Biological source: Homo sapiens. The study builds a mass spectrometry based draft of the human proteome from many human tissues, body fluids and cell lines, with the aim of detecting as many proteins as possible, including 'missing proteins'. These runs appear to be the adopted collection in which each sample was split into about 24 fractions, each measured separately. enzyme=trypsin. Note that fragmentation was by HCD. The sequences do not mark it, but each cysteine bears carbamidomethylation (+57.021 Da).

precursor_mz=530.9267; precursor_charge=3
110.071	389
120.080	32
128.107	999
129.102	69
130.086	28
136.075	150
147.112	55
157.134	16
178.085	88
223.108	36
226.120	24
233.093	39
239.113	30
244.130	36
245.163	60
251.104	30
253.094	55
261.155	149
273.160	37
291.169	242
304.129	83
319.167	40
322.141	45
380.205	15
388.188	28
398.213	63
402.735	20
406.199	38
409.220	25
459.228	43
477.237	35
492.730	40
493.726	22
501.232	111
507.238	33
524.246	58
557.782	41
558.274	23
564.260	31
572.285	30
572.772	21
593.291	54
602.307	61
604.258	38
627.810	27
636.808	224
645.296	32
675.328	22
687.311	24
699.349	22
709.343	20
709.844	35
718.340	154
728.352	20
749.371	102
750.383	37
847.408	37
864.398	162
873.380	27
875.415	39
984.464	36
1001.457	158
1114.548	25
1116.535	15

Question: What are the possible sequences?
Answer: (+42.01)-LYSAIHDFGFHNK
Match confidence: 0.99

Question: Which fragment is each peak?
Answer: {"128.107": "a1", "110.071": "immonium H", "291.169": "a2", "636.808": "y11²⁺", "864.398": "y7", "1001.457": "y8", "718.340": "y12²⁺", "136.075": "immonium Y", "261.155": "y2", "501.232": "y8²⁺", "749.371": "y6", "304.129": "YSA-H2O internal", "129.102": "y1-H2O", "398.213": "y3", "602.307": "y5", "147.112": "y1", "253.094": "HD internal", "593.291": "y10²⁺", "322.141": "YSA internal", "459.228": "b4-H2O", "319.167": "b2", "233.093": "YS-H2O internal", "406.199": "b3", "244.130": "y2-NH3", "223.108": "YS-CO internal", "477.237": "b4", "120.080": "immonium F", "251.104": "YS internal", "388.188": "b3-H2O", "130.086": "y1-NH3", "627.810": "y11-H2O²⁺", "409.220": "SAIH internal", "1114.548": "y9", "709.343": "y12-H2O²⁺", "380.205": "y3-H2O"}

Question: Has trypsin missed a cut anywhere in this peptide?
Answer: None were missed.